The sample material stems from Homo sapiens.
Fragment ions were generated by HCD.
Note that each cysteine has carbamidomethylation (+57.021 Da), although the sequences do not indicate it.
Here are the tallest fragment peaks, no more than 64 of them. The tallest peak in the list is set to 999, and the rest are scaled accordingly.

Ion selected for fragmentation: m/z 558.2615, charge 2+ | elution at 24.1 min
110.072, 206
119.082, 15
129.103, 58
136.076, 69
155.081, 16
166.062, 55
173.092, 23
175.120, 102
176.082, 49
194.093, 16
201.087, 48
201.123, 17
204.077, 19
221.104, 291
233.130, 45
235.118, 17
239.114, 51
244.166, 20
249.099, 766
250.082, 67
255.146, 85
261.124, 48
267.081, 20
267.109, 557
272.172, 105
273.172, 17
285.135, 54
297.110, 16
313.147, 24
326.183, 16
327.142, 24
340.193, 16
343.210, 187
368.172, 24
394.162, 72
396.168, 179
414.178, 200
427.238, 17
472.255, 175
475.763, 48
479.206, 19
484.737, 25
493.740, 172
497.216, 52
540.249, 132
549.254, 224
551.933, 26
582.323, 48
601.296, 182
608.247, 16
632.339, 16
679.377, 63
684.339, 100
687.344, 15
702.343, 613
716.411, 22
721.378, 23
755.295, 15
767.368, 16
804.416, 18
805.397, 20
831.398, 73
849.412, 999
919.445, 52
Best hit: EHFTEEAPR, probability 0.99
Modifications: none
Chemical formula: C48H70N14O17
Precursor mass error: +3.7 ppm
Intensity explained: 77%
Neutral mass: 1114.508 Da
Residues the ladder does not order: none
Marked peaks: immonium H (110.072) | int EA-CO (173.092) | y1 (175.120) | int EA (201.087) | a2 (239.114) | b2-H2O (249.099) | y2-NH3 (255.146) | b2 (267.109) | y2 (272.172) | int HF (285.135) | y3-NH3 (326.183) | y3 (343.210) | b3-H2O (396.168) | b3 (414.178) | y4 (472.255) | y8-H2O 2+ (484.737) | y8 2+ (493.740) | b4-H2O (497.216) | prec-H2O 2+ (549.254) | y5 (601.296) | y6-H2O (684.339) | y6 (702.343) | b6-H2O (755.295) | y7-H2O (831.398) | y7 (849.412)